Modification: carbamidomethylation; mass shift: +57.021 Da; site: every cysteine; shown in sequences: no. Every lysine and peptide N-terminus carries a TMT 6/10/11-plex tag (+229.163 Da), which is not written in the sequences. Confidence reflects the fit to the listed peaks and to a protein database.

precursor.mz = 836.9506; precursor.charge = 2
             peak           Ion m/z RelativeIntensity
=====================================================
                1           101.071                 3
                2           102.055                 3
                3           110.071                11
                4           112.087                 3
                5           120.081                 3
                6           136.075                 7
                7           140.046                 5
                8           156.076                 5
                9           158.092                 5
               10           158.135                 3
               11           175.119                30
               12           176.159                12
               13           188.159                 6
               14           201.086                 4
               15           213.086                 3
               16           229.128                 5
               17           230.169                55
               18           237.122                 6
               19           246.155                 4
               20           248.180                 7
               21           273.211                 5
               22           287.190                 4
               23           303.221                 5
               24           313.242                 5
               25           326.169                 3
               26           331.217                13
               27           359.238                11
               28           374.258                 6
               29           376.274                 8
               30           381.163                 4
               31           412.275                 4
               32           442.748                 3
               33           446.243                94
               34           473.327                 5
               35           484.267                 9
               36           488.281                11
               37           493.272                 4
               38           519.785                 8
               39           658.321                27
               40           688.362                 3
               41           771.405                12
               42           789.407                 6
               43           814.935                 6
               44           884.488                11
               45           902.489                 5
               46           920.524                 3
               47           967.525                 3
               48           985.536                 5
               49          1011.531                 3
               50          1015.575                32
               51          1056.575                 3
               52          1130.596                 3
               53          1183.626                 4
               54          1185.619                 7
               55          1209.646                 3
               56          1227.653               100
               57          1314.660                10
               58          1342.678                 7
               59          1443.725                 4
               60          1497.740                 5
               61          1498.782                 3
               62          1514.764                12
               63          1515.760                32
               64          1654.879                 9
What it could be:
#1 TDPDLLTAEEIAR 0.99
Modifications: only the fixed ones; Calculated mass: 1671.8882 Da; Error: -0.9 ppm; Backbone bonds with an ion: 12 of 12; Protein match: C-1-tetrahydrofolate synthase, cytoplasmic (NEMVEDRAFT_v1g158170, A7RG51); Taxon: Nematostella vectensis; Precursor neutral mass: 1671.887 Da; Stretches of unproven order: none
Annotation: 102.055 -> imm E; 112.087 -> imm R-NH3; 158.092 -> y1-NH3; 175.119 -> y1; 201.086 -> internal AE; 213.086 -> internal DP; 229.128 -> y2-NH3; 230.169 -> whole tag; 246.155 -> y2; 303.221 -> a1; 326.169 -> internal PDL; 331.217 -> b1; 359.238 -> y3; 442.748 -> y8-H2O++; 446.243 -> b2; 488.281 -> y4; 658.321 -> b4; 688.362 -> y6; 771.405 -> b5; 789.407 -> y7; 884.488 -> b6; 902.489 -> y8; 967.525 -> b7-H2O; 985.536 -> b7; 1015.575 -> y9; 1056.575 -> b8; 1130.596 -> y10; 1185.619 -> b9; 1209.646 -> y11-H2O; 1227.653 -> y11; 1314.660 -> b10; 1342.678 -> y12; 1498.782 -> b12

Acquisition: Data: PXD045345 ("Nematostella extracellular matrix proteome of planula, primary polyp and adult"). The sample was obtained from Nematostella vectensis. Digested with trypsin. Run on Q Exactive.